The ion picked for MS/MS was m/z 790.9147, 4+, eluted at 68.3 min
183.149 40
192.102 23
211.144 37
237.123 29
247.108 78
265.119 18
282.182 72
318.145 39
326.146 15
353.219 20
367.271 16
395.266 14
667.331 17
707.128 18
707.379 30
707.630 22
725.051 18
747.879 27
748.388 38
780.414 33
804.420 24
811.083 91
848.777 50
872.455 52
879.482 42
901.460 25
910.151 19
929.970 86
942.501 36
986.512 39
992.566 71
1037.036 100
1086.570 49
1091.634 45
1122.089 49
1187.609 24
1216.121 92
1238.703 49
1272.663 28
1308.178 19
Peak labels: y14(2+) at 747.879, y15(2+) at 804.420, y16(2+) at 901.460, y17(2+) at 929.970, y18(2+) at 986.512, y19(2+) at 1037.036, y20(2+) at 1086.570, y21(2+) at 1122.089, y22(2+) at 1187.609, y23(2+) at 1216.121, y23(3+) at 811.083, y24(2+) at 1272.663, y24(3+) at 848.777, y25(2+) at 1308.178, y25(3+) at 872.455, y26(3+) at 910.151, y27(3+) at 942.501, y27(4+) at 707.128, b2 at 265.119, b2-18 at 247.108, b3-18 at 318.145, a2 at 237.123, int(PL-28) at 183.149, int(PL) at 211.144, int(APL) at 282.182, int(APLA) at 353.219, int(PLAI) at 395.266, y27(4+) iso1 at 707.379, y27(4+) iso2 at 707.630
Possible peptides:
1. YTAPLAIGMAVTLGH[Carbamidomethyl]LGTIRYTGASMNPAR	85%
Elemental formula: C139H226N40O40S2 | Theoretical neutral mass: 3159.6321 Da | From protein: MIP17260p (Prip, D3DMU9) | Species: Drosophila melanogaster | Observed mass: 3159.630 Da | Residues the ladder does not order: Y1-T2, G17-R30

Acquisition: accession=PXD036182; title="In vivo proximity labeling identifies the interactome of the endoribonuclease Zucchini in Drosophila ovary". The sample originates from Drosophila melanogaster. Sample details: material: ovary; genotype: transgenic Zucchini-TurboID; treatment: bait: Zucchini-TurboID; extract: streptavidin-enriched biotinylated peptides. Proteolysis: trypsin. Mass spectrometer: Orbitrap Eclipse. Fragmentation method: HCD.